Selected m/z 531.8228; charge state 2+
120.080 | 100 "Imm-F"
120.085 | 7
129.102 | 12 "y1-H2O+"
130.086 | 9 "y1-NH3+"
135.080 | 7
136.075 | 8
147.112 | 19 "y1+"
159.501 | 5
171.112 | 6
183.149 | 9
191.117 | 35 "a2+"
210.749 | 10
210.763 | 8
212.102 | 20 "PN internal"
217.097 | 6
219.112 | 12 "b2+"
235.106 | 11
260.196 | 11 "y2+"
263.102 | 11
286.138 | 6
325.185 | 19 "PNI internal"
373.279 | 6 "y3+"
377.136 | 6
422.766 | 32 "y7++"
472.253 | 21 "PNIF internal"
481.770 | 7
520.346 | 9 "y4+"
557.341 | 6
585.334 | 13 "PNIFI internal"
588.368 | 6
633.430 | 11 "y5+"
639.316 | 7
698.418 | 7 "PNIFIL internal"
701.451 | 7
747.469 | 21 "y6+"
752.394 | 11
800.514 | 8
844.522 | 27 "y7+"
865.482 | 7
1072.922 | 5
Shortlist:
1. FAPNIFILK: 0.99
Modifications: none
Chemical formula: C54H83N11O11
Precursor mass error: +3.5 ppm
Explained intensity: 70%
Bonds covered: 7 of 8

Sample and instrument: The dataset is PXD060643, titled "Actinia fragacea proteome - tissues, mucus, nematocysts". This sample is of Actinia fragacea origin. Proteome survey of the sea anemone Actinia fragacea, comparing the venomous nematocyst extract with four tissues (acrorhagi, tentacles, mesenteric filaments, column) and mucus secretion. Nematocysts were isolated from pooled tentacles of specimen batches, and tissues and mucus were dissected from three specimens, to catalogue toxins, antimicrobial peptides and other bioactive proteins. Conditions of this sample: extract: SDT buffer protein extract, trypsin digest. Enzyme used for proteolysis: trypsin. Data acquired on Q Exactive HF.